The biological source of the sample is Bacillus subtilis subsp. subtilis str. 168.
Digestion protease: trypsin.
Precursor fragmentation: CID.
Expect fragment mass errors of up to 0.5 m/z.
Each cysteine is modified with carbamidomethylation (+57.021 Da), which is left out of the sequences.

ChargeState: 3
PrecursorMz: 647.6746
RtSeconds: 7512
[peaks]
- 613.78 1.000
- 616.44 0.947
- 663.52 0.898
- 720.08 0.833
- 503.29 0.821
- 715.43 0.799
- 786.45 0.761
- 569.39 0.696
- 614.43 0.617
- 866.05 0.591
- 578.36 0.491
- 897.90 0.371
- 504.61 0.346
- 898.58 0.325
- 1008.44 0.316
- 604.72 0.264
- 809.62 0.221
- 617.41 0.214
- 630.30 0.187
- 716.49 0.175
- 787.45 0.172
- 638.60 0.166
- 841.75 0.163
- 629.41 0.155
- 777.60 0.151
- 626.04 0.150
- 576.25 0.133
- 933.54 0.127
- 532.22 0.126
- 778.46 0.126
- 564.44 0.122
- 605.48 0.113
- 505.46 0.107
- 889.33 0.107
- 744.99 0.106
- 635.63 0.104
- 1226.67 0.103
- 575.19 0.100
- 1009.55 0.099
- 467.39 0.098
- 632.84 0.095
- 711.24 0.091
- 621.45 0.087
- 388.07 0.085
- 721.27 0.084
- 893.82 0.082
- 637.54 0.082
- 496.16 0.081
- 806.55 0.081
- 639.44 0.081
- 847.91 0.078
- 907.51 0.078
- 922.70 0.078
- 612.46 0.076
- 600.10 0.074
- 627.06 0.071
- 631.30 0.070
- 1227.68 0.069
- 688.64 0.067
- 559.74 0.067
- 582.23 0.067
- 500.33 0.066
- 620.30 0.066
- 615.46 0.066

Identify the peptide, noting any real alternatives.
RPFVYDETFAVLDQLK (99%)

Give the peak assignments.
467.39: y8 2+, 500.33: b4, 503.29: y4, 504.61: b8 2+, 569.39: b9-H2O 2+, 578.36: b9 2+, 582.23: y10 2+, 613.78: b10 2+, 616.44: y5, 617.41: y5 13C, 663.52: b11 2+, 715.43: y6, 716.49: y6 13C, 720.08: b12 2+, 777.60: b13 2+, 786.45: y7, 787.45: y7 13C, 841.75: b14 2+, 897.90: b15 2+, 907.51: b7, 933.54: y8, 1008.44: b8, 1009.55: b8 13C, 1226.67: b10, 1227.68: b10 13C

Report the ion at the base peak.
The ion at m/z 613.78 is b10 2+, corresponding to the first 10 residues (RPFVYDETFA), charge 2+.

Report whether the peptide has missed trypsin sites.
No site was missed.

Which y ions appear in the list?
y4, y5, y6, y7, y8 and y10.

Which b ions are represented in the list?
b4, b7, b8, b9, b10, b11, b12, b13, b14 and b15.